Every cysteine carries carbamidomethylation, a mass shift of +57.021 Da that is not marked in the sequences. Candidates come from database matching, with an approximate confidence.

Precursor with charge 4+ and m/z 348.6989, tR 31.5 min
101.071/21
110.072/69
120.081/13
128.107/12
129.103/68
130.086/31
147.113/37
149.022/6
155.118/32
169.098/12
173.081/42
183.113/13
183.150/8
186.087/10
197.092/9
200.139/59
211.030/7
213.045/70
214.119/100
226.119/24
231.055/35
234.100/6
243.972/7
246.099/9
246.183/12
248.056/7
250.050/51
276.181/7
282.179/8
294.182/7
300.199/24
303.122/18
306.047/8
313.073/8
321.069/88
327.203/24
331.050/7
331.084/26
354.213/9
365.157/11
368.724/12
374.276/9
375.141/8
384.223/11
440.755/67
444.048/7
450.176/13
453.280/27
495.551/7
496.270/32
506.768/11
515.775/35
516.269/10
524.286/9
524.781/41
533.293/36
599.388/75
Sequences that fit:
- VNIGQGSHPQKVK 0.99
Chemical formula: C60H102N20O18 | Explained intensity: 53% | Bonds covered: 9 of 12 | Protein: Filamin-B (FLNB, O75369) | Species: Homo sapiens | Precursor neutral mass: 1390.766 Da
Annotated peaks:
147.113  y1
246.183  y2
374.276  y3
599.388  y5
300.199  y5++
368.724  y6++
440.755  y8++
533.293  y10++
214.119  b2
327.203  b3
384.223  b4
129.103  y1-H2O
130.086  y1-NH3
496.270  y9-NH3++
524.286  y10-H2O++
524.781  y10-NH3++
197.092  b2-NH3
186.087  internal GQ
226.119  internal PQ
354.213  internal PQK
453.280  internal PQKV
101.071  imm(Q)
110.072  imm(H)

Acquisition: Derived from Homo sapiens. The protease used was trypsin. Dissociation method: HCD.